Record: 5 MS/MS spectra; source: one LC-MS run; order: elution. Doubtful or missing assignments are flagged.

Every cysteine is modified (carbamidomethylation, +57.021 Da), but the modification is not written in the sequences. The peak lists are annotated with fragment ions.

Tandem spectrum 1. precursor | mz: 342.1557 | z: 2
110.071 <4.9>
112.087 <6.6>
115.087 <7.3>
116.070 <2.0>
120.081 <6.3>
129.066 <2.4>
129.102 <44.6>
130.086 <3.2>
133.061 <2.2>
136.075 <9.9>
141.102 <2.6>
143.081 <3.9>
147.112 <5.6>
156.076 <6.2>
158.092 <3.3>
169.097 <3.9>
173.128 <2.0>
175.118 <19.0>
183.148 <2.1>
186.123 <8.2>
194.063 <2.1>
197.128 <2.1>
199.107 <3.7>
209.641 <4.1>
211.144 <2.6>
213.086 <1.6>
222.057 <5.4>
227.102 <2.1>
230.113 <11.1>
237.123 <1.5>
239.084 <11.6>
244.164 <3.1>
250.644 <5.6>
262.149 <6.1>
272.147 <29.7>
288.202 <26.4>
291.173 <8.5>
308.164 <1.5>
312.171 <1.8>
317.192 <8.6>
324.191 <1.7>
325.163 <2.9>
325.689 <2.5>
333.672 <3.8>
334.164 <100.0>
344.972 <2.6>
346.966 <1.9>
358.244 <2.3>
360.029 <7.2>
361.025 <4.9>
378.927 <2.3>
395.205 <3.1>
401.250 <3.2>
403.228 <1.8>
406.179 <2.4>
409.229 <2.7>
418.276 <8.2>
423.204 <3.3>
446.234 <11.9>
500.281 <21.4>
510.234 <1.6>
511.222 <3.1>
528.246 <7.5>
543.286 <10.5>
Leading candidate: not identified
Precursor neutral mass: 682.297 Da

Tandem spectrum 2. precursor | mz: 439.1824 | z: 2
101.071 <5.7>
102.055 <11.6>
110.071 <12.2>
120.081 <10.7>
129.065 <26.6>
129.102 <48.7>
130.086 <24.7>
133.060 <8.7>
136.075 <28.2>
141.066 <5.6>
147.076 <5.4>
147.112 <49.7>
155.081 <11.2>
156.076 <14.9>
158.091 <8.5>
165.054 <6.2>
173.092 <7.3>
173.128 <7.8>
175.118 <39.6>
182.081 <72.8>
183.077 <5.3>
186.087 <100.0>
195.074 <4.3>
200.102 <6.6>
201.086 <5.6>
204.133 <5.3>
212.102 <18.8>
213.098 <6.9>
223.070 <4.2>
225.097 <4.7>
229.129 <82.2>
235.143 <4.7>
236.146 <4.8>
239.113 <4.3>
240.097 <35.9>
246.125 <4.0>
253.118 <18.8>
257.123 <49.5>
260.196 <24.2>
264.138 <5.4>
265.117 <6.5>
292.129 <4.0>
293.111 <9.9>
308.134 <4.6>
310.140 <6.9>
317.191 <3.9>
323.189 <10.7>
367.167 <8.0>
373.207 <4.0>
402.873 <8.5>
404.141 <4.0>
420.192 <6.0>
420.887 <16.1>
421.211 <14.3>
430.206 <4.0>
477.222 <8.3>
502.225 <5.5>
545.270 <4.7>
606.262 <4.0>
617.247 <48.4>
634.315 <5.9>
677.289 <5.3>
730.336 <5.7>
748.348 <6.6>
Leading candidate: none found
Precursor neutral mass: 876.350 Da

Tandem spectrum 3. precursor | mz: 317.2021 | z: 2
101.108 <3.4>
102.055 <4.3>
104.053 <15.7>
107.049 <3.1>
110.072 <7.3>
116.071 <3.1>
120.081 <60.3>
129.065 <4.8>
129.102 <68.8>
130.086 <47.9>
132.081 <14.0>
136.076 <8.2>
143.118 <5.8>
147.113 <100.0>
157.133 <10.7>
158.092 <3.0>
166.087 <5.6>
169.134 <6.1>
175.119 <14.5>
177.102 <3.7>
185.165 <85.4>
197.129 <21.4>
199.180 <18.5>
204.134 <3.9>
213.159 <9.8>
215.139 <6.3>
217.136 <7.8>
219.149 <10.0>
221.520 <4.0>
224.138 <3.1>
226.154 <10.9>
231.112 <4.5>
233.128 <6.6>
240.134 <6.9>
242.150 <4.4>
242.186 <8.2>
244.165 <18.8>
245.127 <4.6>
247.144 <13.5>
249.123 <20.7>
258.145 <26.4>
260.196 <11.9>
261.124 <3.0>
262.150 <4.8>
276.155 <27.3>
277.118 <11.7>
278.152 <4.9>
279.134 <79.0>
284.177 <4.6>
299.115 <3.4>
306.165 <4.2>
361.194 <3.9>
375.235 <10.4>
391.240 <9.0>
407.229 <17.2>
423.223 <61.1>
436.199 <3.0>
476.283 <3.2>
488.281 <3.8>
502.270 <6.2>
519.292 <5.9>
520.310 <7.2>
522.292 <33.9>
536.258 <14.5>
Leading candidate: unknown
Precursor neutral mass: 632.390 Da

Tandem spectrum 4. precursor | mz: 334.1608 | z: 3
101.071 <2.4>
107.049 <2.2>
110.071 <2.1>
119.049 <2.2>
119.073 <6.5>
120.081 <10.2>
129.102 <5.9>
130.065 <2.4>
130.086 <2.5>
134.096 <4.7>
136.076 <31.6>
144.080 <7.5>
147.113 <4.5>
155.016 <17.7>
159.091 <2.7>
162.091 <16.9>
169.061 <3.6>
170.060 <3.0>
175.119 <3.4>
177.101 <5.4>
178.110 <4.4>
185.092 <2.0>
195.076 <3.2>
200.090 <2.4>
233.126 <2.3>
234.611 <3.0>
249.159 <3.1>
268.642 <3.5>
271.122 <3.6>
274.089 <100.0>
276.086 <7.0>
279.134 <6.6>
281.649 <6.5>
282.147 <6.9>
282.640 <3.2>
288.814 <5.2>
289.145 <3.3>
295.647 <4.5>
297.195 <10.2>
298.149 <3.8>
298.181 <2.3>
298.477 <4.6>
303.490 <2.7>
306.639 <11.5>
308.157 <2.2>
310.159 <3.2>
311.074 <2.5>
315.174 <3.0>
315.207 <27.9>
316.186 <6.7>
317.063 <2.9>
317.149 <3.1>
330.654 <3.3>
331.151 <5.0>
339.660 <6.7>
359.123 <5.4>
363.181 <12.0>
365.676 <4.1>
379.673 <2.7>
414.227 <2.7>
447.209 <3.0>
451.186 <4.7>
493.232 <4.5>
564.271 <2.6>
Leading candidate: not identified
Precursor neutral mass: 999.461 Da

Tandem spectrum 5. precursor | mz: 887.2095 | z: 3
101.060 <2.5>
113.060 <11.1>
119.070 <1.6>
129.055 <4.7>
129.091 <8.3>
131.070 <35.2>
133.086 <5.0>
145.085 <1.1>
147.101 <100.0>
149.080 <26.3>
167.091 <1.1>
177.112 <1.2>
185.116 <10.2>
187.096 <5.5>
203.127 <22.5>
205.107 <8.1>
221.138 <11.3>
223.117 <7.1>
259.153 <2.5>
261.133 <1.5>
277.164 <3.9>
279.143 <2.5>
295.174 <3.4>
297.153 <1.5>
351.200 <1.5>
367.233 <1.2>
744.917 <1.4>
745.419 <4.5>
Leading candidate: unidentified
Precursor neutral mass: 2658.607 Da

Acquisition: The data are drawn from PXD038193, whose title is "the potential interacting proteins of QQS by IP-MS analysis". Sample from Arabidopsis thaliana. The study looks for proteins that interact with QQS in Arabidopsis anthers at flower stages 12-15. Anthers from plants overexpressing tagged QQS (35S:QQS-Flag or 35S:QQS-GFP) and from wild type were immunoprecipitated with anti-FLAG or anti-GFP and analysed by MS. Wild type serves as the background control for each tag. Anthers at flower stages 12-15 were collected; proteins were immunoprecipitated via the FLAG or GFP tag and analysed by LC-MS/MS on an LTQ instrument. The protease used was trypsin. Run on LTQ, fragmented with HCD.